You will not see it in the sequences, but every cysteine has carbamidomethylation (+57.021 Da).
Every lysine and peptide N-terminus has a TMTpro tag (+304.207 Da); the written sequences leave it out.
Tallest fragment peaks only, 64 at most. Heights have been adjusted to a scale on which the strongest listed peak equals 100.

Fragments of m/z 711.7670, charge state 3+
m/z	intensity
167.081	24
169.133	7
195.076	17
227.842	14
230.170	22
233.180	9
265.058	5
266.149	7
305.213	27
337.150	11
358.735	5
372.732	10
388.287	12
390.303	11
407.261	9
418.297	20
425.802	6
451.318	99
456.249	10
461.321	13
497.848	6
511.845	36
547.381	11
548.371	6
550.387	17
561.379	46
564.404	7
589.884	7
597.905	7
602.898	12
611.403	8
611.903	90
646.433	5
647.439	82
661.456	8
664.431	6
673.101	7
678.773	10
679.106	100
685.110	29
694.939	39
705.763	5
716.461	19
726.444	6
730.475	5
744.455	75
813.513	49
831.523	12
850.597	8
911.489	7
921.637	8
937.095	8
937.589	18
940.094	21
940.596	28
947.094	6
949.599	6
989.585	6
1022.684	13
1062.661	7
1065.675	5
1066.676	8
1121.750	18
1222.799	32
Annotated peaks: {"679.106": "parent-98^3", "451.318": "y1", "611.903": "b6^2", "647.439": "y3", "813.513": "y5-98", "561.379": "b5^2", "694.939": "b8-98^2", "511.845": "b4^2", "1222.799": "b6", "305.213": "cleaved tag", "418.297": "b1", "716.461": "y4-98", "1121.750": "b5", "550.387": "y2", "461.321": "b3^2", "1022.684": "b4", "602.898": "b6-18^2", "390.303": "a1", "456.249": "y5^2", "407.261": "y5-98^2", "850.597": "b2", "921.637": "b3", "911.489": "y5", "425.802": "b2^2", "705.763": "parent-18^3", "265.058": "int. PS(ph)", "358.735": "y4-98^2"}
Plausible peptides:
1. LKATVTPS(ph)PVK 99%
Mods: phosphorylation on S8 | Chemical formula: C76[13C]21H169N16[15N]6O27P | Monoisotopic mass: 2132.2792 Da | Cleavages seen: 9 of 10 | Protein match: Nuclear ubiquitous casein and cyclin-dependent kinase substrate 1 (NUCKS1, Q9H1E3) | Position in protein: 174-184 | Organism: Homo sapiens | Precursor neutral mass: 2132.279 Da | Residues the ladder does not order: P7-S8

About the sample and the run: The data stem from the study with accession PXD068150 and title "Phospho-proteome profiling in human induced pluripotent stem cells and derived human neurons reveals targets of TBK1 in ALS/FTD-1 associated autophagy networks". Sample organism: Homo sapiens. The sample: method: TMTpro 18-plex, Orbitrap HCD MS2. Enzyme: trypsin. Ions fragmented via HCD.